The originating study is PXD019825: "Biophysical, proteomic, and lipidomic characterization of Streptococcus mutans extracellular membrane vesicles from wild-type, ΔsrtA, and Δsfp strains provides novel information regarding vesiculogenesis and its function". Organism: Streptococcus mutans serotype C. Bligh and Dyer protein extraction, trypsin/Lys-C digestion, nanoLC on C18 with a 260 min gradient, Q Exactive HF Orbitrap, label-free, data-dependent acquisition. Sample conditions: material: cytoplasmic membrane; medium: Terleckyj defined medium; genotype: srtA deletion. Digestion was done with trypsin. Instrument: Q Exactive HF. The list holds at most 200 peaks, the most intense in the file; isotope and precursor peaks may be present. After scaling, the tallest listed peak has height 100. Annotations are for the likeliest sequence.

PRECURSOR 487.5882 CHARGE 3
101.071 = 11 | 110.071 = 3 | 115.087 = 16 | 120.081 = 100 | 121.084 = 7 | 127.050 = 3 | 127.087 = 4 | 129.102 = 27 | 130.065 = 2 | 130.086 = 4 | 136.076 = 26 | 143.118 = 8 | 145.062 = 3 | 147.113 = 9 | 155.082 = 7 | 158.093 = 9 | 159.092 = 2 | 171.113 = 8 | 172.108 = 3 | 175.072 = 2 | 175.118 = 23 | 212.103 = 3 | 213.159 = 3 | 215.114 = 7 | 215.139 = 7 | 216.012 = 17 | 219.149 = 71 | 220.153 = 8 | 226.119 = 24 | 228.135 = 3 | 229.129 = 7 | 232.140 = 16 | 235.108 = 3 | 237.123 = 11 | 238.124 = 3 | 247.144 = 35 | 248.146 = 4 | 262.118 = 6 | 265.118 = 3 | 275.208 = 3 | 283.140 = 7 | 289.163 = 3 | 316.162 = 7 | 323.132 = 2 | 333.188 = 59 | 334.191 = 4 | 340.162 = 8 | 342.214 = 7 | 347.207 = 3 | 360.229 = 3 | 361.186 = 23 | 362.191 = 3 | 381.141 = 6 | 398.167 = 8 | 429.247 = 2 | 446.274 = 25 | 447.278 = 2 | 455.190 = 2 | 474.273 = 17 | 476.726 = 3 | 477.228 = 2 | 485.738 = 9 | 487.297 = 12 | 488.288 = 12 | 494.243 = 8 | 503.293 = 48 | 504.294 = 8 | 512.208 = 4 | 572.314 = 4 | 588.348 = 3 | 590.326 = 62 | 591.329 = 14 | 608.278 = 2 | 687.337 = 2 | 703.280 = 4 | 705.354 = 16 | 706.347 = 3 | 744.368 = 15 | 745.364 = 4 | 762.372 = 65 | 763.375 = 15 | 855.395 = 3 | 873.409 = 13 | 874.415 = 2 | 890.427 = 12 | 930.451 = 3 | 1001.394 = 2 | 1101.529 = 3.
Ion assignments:
Imm-Q 101.071
Imm-F 120.081
Imm-F M+1 121.084
int SG-H2O 127.050
int GP-CO 127.087
int IG-CO 143.118
int SG 145.062
int GP 155.082
y1-NH3 158.093
int IG 171.113
y1 175.118
int GGP 212.103
int VI 213.159
y2-NH3 215.114
int LT 215.139
a2 219.149
a2 M+1 220.153
int PQ 226.119
int IGG 228.135
b2-H2O 229.129
y2 232.140
b2 247.144
b2 M+1 248.146
int GPQ 283.140
y3-NH3 316.162
y3 333.188
y3 M+1 334.191
int GGPQ 340.162
b3-H2O 342.214
b3 360.229
int PQGD 398.167
y4-NH3 429.247
y4 446.274
y4 M+1 447.278
b5 474.273
y10-NH3++ 485.738
y10++ 494.243
y5 503.293
y5 M+1 504.294
y6-H2O 572.314
y6 590.326
y6 M+1 591.329
y7-H2O 687.337
y7 705.354
y8-H2O 744.368
y8 762.372
y8 M+1 763.375
y9-NH3 873.409
y9-NH3 M+1 874.415
y9 890.427
y12 1101.529
First choice: FVIGGPQGDSGLTGR
Chance of being right: 0.99
Not ruled out: none found
PTMs: none
Calculated monoisotopic mass: 1459.7419 Da
Cleavages seen: 12 of 14
Residues the ladder does not order: F1-V2